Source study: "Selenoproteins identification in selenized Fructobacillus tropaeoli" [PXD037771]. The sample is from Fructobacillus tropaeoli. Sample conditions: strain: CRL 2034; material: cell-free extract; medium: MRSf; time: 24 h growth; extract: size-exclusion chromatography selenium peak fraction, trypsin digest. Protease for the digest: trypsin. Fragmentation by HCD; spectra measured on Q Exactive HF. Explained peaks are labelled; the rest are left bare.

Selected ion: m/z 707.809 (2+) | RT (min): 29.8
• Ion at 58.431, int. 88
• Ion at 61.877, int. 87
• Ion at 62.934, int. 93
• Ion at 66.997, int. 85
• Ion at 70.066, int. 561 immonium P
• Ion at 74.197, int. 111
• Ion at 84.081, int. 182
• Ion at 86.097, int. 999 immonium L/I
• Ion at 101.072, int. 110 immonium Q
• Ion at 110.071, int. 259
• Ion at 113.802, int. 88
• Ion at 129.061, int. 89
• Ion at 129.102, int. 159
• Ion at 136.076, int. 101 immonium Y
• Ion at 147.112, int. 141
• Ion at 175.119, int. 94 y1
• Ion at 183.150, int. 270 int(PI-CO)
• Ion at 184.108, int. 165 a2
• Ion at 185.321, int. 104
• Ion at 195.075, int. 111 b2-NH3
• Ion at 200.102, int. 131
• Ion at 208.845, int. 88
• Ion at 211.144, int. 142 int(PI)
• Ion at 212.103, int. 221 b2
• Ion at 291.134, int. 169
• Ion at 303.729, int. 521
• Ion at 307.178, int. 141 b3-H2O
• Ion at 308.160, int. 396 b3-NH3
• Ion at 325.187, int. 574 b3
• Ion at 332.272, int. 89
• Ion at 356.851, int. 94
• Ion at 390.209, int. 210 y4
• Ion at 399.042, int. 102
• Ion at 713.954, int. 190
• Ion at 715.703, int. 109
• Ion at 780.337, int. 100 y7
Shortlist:
  NPIYM(ox)M(ox)QDSGAR (prob. 0.90)
PTMs: oxidation on M5 and oxidation on M6 | Chemical formula: C57H91N17O21S2 | Calculated mass: 1413.6017 Da | Intensity explained: 58% | Bond coverage: 5 of 11 | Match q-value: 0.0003 | Source protein: DNA-directed RNA polymerase subunit beta' (rpoC, A0A3F3H2A3) | Position in protein: 725-736 | Organism: Fructobacillus tropaeoli | Stretches of unproven order: N1-P2, Y4-M5, M6-D8, S9-A11